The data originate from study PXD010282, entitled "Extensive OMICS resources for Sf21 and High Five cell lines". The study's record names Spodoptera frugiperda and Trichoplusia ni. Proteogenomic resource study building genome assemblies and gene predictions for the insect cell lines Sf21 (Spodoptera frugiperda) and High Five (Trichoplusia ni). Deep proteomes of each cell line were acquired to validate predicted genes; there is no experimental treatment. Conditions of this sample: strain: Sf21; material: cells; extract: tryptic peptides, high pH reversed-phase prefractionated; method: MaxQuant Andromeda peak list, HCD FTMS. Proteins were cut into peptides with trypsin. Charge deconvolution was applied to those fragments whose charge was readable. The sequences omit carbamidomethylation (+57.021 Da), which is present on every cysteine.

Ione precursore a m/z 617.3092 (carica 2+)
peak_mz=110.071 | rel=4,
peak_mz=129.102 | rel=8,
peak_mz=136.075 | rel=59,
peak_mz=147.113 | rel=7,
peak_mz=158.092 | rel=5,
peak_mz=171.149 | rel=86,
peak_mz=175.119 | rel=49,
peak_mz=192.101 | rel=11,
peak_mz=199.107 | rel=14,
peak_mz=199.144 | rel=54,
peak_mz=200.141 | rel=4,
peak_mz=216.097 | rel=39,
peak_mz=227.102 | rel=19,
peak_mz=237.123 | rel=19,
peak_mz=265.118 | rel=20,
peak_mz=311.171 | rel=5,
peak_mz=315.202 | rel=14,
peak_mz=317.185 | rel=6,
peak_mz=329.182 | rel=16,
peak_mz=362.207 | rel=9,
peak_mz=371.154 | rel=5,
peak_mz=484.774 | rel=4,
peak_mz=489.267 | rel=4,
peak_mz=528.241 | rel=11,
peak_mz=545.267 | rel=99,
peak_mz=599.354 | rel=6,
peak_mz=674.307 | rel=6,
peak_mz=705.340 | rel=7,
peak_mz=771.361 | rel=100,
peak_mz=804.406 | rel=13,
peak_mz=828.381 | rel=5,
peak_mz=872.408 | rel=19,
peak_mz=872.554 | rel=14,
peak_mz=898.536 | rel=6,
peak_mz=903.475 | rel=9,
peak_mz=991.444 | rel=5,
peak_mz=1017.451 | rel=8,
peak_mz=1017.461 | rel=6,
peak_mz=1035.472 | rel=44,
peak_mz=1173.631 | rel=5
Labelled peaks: immonium Y = 136.075 | y1-NH3+ = 158.092 | a2+ = 171.149 | y1+ = 175.119 | int. TP = 199.107 | b2+ = 199.144 | int. PE = 227.102 | int. YT-CO = 237.123 | int. YT = 265.118 | b3+ = 362.207 | int. PGTD = 371.154 | y5-NH3+ = 528.241 | y5+ = 545.267 | y6+ = 674.307 | y7+ = 771.361 | y8+ = 872.408 | y9-H2O+ = 1017.461 | y9+ = 1035.472
Assignment: VVYTPEPGTDR [almost certain]
Modified residues: none
Molecular formula: C54H84N14O19
Monoisotopic mass: 1232.6037 Da
Matched intensity: 76%
Bond coverage: 6 of 10
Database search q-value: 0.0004
Measured neutral mass: 1232.604 Da
Residues the ladder does not order: P7-D10